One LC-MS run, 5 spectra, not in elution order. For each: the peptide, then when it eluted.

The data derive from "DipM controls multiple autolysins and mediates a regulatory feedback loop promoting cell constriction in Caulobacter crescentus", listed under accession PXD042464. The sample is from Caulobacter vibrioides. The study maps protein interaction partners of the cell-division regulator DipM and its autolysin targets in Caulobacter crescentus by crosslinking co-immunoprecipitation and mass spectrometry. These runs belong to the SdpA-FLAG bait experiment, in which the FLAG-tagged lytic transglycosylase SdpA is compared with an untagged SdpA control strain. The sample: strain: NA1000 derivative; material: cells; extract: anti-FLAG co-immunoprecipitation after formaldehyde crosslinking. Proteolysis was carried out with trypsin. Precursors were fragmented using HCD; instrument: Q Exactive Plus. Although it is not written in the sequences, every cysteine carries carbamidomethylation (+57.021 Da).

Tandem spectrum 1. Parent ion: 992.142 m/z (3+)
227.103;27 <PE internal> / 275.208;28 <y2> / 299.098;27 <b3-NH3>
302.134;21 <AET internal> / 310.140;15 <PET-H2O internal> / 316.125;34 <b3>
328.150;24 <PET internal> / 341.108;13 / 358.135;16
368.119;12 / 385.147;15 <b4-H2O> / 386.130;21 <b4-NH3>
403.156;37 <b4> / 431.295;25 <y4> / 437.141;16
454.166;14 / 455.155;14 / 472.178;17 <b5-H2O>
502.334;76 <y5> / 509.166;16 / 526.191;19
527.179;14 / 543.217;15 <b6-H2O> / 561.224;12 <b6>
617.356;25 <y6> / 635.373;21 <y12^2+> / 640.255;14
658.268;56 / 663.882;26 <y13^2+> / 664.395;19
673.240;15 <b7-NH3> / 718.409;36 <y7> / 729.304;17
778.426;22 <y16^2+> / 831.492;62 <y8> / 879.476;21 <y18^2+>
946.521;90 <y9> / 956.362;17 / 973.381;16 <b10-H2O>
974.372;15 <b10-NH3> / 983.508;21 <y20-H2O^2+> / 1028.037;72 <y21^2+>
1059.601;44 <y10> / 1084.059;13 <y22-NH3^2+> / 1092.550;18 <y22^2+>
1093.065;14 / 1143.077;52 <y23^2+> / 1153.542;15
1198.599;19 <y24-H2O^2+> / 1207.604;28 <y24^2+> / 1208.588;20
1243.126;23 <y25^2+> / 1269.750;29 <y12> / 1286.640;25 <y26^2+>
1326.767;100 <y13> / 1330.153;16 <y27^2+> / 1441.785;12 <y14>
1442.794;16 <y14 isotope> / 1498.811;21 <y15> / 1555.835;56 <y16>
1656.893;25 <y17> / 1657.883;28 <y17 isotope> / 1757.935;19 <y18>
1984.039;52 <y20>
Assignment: SNNSSAETEAPETTGGDGPLLDLTDAGVKK - 99%
RT: 43.2 min

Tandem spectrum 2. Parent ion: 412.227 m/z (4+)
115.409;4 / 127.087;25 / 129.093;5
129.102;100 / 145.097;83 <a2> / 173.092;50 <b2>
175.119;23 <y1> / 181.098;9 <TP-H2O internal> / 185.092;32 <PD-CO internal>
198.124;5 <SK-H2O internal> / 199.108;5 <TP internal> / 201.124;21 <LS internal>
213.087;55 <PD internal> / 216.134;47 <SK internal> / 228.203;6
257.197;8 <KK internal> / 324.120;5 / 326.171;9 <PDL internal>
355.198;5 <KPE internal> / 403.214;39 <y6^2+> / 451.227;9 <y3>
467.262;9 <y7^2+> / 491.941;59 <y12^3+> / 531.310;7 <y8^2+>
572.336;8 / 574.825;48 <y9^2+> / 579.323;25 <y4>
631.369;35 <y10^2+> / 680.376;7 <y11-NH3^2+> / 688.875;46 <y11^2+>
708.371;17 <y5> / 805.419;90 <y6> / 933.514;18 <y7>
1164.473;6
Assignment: ATPDLSKKPEKFER - 99%
RT: 13.2 min

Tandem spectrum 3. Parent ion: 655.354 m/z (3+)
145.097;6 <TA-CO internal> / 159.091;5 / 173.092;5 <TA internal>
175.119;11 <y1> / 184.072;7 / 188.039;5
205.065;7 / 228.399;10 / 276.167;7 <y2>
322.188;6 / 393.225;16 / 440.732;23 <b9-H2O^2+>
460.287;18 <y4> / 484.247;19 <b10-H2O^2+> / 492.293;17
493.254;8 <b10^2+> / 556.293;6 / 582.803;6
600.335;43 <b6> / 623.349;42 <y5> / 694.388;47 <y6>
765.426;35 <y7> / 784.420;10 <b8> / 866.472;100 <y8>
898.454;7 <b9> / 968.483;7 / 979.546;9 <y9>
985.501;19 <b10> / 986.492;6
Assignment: SGVKIDPSNSLTAAYALTR - 99%
RT: 46.8 min

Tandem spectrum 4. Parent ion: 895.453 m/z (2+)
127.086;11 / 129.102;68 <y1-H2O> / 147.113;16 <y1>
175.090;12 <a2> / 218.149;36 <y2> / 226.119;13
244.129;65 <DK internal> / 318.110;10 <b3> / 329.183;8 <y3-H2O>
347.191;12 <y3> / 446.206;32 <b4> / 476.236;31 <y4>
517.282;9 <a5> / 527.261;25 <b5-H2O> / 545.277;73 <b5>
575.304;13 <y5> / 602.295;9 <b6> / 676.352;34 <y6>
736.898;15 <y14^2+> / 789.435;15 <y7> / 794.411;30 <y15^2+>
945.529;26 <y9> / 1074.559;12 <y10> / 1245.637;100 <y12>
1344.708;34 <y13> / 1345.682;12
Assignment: AMDKVGNEGVITVEEAK - 99%
RT: 27.1 min

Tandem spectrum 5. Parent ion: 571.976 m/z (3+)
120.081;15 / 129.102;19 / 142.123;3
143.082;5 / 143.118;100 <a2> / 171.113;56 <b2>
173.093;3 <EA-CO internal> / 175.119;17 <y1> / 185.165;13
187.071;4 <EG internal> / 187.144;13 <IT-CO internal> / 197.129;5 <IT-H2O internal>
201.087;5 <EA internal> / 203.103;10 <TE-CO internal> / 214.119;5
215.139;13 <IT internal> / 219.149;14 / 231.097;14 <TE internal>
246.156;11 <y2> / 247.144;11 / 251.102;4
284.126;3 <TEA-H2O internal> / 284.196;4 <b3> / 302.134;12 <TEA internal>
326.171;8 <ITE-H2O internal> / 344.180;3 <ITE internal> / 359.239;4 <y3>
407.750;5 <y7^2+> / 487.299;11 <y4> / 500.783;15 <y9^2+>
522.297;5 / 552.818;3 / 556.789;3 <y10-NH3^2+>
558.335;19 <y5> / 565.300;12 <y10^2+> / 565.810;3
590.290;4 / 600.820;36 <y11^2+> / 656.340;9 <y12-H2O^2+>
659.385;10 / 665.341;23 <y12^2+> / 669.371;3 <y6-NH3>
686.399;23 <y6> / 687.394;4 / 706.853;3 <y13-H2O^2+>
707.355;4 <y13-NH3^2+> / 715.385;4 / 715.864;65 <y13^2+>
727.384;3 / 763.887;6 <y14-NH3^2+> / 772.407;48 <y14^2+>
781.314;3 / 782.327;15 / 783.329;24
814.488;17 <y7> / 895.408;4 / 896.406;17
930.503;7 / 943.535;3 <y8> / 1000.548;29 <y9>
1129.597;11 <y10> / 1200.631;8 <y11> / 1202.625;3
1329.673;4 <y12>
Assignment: AVITEAEGEKQAQIAR - 99%
RT: 19.6 min